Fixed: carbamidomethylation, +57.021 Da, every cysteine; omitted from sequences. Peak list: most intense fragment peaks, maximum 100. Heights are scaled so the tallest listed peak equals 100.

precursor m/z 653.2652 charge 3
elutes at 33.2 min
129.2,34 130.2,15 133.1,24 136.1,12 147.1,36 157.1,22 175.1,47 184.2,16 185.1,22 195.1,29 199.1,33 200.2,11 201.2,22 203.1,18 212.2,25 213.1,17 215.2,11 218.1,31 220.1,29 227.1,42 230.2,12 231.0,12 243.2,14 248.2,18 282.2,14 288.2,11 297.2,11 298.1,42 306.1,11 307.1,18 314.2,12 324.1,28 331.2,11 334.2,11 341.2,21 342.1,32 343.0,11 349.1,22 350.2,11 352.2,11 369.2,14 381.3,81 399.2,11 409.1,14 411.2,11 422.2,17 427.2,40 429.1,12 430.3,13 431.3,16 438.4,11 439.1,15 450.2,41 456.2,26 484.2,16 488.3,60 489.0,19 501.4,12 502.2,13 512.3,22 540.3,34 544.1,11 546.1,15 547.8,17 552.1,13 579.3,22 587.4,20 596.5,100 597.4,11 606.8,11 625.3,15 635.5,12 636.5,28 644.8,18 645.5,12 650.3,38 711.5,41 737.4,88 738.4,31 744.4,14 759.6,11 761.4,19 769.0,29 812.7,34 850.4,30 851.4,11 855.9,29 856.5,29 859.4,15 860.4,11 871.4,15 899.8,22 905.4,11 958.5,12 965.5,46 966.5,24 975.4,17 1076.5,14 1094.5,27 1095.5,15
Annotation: 175.1 (y1) | 331.2 (y2) | 501.4 (y4) | 761.4 (y6) | 381.3 (y6++) | 975.4 (y8) | 488.3 (y8++) | 546.1 (y9++) | 596.5 (y10++) | 711.5 (y12++) | 769.0 (y13++) | 812.7 (y14++) | 855.9 (y15++) | 248.2 (b2) | 422.2 (b4) | 133.1 (a1) | 220.1 (a2) | 307.1 (a3)
Sequences that fit: {"CSSSDDDTDVDMEGLRR": 0.99}
Precursor mass error: -2.6 ppm
Bond coverage: 11 of 16
From protein: Pre-B-cell leukemia transcription factor-interacting protein 1 (PBXIP1, Q96AQ6)
Residues: 145-161
Measured neutral mass: 1956.774 Da
Order not fixed by the main ion series: C1-S2, V10-D11, M12-E13, G14-L15

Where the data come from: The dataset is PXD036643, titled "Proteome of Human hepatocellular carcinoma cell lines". Organism(s): Homo sapiens. Recorded for this sample: run type: fraction series; strain: HCCLM3; material: cultured cells; health: hepatocellular carcinoma; medium: DMEM with 10% fetal bovine serum; extract: whole-cell lysate tryptic peptides, high-pH reversed-phase fractionated; fraction: 1. Proteolytic enzyme: trypsin. Setup: Q Exactive HF, HCD. Fragment masses are of low resolution, good to about 0.5 m/z.